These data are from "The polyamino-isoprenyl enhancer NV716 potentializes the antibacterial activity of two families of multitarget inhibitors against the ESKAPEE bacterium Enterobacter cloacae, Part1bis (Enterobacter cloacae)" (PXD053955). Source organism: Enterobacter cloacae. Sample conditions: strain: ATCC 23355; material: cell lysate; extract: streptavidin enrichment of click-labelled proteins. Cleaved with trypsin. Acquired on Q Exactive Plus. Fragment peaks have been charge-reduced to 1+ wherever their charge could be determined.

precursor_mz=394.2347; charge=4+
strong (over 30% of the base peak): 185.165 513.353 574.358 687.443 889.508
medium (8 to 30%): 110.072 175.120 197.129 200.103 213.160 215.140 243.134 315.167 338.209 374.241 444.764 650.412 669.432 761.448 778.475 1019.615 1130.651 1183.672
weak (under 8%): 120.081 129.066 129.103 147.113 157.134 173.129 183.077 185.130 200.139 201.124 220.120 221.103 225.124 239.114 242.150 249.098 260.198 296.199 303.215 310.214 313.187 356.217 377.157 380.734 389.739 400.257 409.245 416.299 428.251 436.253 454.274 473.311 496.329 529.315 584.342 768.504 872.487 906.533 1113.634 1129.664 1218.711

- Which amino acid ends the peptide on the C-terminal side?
  Arginine, written R.

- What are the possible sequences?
  ELIAQLQQHPLKR
Confidence: secure

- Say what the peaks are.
    175.120 y1
  303.215 y2
  416.299 y3
  513.353 y4
  650.412 y5
  778.475 y6
  389.739 y6^2
  906.533 y7
  1019.615 y8
  1218.711 y10
  243.134 b2
  356.217 b3
  200.139 y3-17^2
  496.329 y4-17
  761.448 y6-17
  889.508 y7-17
  1130.651 y9-17
  225.124 b2-18
  338.209 b3-18
  409.245 b4-18
  215.140 a2
  157.134 int IA-28
  185.130 int IA
  200.103 int AQ
  242.150 int QL
  313.187 int IAQ
  110.072 immonium H

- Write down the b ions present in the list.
  b2 and b3.

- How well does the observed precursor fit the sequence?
  Calculated m/z: 394.2348; error: -0.2 ppm.

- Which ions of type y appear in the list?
  y1, y2, y3, y4, y5, y6, y7, y8 and y10.